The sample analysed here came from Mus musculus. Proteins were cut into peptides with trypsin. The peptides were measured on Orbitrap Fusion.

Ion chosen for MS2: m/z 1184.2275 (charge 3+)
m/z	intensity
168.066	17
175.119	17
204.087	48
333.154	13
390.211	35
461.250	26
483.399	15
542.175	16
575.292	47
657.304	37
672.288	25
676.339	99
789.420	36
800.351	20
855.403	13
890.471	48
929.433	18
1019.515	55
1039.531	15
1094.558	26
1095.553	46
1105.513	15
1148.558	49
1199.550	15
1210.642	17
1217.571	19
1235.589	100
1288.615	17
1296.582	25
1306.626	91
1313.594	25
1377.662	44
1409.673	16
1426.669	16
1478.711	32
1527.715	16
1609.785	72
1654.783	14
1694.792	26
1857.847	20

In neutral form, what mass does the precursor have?
(m/z − 1.00728) × 3 = 3549.661 Da.

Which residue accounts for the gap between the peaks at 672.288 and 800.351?
The gap equals 128.063 and corresponds to glutamine (Q), which has a residue mass of 128.059.

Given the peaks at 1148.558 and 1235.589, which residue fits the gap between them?
Difference 87.031, in line with serine (S) (residue mass 87.032).

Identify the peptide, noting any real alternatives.
  QADEDIQGTQNLLTSIESETAASEETLTNASQR | 0.99

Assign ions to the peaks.
175.12 is y1, 390.21 is y3, 461.25 is y4, 542.18 is b5-NH3, 575.29 is y5, 672.29 is b6, 676.34 is y6, 789.42 is y7, 800.35 is b7, 890.47 is y8, 1019.52 is y9, 1148.56 is y10, 1217.57 is y11-H2O, 1235.59 is y11, 1288.62 is y12-H2O, 1296.58 is b12-NH3, 1306.63 is y12, 1313.59 is b12, 1377.66 is y13, 1478.71 is y14, 1609.79 is y30-H2O 2+, 1694.79 is y16

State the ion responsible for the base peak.
m/z 1235.589 corresponds to y11, i.e. the last 11 residues (SEETLTNASQR), charge 1+.